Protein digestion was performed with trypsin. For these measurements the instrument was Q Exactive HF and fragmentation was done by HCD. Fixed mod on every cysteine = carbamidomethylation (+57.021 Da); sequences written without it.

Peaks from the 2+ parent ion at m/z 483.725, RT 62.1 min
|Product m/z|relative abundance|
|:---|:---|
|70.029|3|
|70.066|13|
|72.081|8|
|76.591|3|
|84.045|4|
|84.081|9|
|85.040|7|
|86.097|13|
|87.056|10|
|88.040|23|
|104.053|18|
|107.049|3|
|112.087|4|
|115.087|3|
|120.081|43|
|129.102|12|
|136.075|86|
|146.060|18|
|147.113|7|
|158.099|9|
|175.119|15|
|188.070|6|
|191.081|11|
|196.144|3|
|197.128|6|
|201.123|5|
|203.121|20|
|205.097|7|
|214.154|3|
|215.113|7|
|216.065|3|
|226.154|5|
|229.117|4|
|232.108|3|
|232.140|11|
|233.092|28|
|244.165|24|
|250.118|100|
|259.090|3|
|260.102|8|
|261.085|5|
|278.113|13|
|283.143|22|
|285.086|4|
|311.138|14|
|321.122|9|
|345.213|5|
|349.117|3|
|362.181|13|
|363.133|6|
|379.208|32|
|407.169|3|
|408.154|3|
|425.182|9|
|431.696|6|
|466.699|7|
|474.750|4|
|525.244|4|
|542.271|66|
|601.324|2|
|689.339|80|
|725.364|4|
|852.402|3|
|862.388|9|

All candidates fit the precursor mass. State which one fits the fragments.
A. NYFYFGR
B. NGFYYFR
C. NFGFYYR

Option A.

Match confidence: firm
Ion assignments: a1+ at 87.06, immonium R-NH3 at 112.09, immonium F at 120.08, immonium Y at 136.08, y1+ at 175.12, int FG at 205.10, y2-NH3+ at 215.11, y2+ at 232.14, a2+ at 250.12, b2-H2O+ at 260.10, b2-NH3+ at 261.09, b2+ at 278.11, int YF-CO at 283.14, int YF at 311.14, y3-NH3+ at 362.18, y3+ at 379.21, b3-H2O+ at 407.17, b3-NH3+ at 408.15, b3+ at 425.18, y4-NH3+ at 525.24, y4+ at 542.27, y5+ at 689.34, y6+ at 852.40